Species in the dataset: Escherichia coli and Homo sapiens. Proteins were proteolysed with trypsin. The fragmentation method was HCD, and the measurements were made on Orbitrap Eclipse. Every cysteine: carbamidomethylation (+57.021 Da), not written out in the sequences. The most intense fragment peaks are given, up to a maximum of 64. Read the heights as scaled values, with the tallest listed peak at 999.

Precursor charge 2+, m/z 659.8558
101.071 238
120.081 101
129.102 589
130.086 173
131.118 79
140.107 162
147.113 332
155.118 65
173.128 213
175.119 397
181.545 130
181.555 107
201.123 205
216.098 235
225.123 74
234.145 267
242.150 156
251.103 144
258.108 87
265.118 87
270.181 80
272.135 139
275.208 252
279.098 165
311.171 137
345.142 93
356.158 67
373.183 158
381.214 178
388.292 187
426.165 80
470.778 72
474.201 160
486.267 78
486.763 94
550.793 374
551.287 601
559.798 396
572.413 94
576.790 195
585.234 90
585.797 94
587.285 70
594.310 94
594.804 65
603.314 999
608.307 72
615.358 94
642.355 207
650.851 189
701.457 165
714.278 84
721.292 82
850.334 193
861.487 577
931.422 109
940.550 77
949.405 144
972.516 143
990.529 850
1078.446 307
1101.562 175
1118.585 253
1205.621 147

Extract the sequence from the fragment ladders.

A neutral mass of 1317.697 Da follows from the precursor at m/z 659.8558 with charge 2+.

Reading from the C-terminal end, the y series starts at water plus a proton (19.018):
y1 147.113: +128.095 = K
y2 275.208: +128.095 = K
y3 388.292: +113.084 = L/I
y? 572.413: +184.121 = perhaps A + L/I (order unknown)
y? 701.457: +129.044 = E
y? 861.487: +160.030 = C(+57.02)
y? 990.529: +129.042 = E
y? 1118.585: +128.056 = Q
y? 1205.621: +87.036 = S
From the final y ion to the whole peptide (MH+): 113.08 = L/I

The b series is read from the N-terminus and starts from a proton (1.007):
b2 201.123: +200.116 = perhaps L/I + S, or T + V (order unknown)
b? 931.422: +730.299 = residues left unassigned
From: last b ion; to: whole peptide (MH+ - H2O); difference: 369.27 = residues left unassigned

Combined: LSQECE[184.121]LKK. These steps give only the mass of each gap. Read L as L or I.

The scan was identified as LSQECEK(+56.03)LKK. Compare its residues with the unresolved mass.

K(+56.03) weighs 184.121, for the gap of 184.121.
Whole peptide: calculated 1317.696 Da, measured 1317.697.

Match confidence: fairly confident
Peaks accounted for: 101.071 -> imm Q, 129.102 -> y1-H2O, 130.086 -> y1-NH3, 147.113 -> y1, 173.128 -> a2, 201.123 -> b2, 216.098 -> int. SQ, 258.108 -> int. QE, 275.208 -> y2, 311.171 -> b3-H2O, 345.142 -> int. SQE, 388.292 -> y3, 474.201 -> int. CEK(+56.03), 486.763 -> y7-H2O 2+, 550.793 -> y8-H2O 2+, 551.287 -> y8-NH3 2+, 559.798 -> y8 2+, 572.413 -> y4, 587.285 -> int. CEK(+56.03)L, 594.310 -> y9-H2O 2+, 594.804 -> y9-NH3 2+, 603.314 -> y9 2+, 650.851 -> precursor-H2O 2+, 701.457 -> y5, 861.487 -> y6, 931.422 -> b7, 972.516 -> y7-H2O, 990.529 -> y7, 1101.562 -> y8-NH3, 1118.585 -> y8, 1205.621 -> y9